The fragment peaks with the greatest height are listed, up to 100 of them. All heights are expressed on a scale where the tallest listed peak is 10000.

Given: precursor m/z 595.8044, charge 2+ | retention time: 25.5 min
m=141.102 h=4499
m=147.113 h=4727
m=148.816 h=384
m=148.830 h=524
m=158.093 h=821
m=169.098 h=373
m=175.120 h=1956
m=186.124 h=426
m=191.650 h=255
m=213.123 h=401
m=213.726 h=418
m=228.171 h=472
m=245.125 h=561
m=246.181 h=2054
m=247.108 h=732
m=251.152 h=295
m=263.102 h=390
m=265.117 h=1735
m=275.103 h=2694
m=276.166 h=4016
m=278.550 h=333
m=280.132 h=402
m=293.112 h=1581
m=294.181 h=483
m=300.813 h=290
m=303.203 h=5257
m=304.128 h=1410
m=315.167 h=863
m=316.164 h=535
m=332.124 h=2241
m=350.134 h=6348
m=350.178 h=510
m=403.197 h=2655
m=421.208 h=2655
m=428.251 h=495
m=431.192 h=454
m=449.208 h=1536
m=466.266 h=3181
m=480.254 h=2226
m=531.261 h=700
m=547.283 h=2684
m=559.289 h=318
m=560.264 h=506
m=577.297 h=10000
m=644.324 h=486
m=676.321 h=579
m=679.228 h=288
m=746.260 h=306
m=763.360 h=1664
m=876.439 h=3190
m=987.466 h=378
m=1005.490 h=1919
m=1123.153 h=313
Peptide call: K(cam)ELSEPSSTR (0.75) / (cam)-KELSEPSSTR (0.10)
The doubt is over which residue is modified.
Source protein: Carbamoyl-phosphate synthase [ammonia], mitochondrial (Cps1, P07756)
Protein's organism: Rattus norvegicus
Observed mass: 1189.594 Da
Assignments (first sequence):
| m/z | ion |
|---|---|
| 175.120 | y1 |
| 276.166 | y2 |
| 547.283 | y5 |
| 676.321 | y6 |
| 763.360 | y7 |
| 876.439 | y8 |
| 1005.490 | y9 |
| 315.167 | b2 |
| 428.251 | b3 |
| 644.324 | b5 |
| 158.093 | y1-NH3 |
| 987.466 | y9-H2O |

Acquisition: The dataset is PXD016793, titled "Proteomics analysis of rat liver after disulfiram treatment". The sample originates from Rattus norvegicus. The sample: strain: Sprague-Dawley; material: liver; treatment: none (standard diet alone); dose: 0 mg/kg body weight; medium: standard diet; time: 12 weeks. Digestion protease: trypsin. Instrument: Q Exactive, HCD.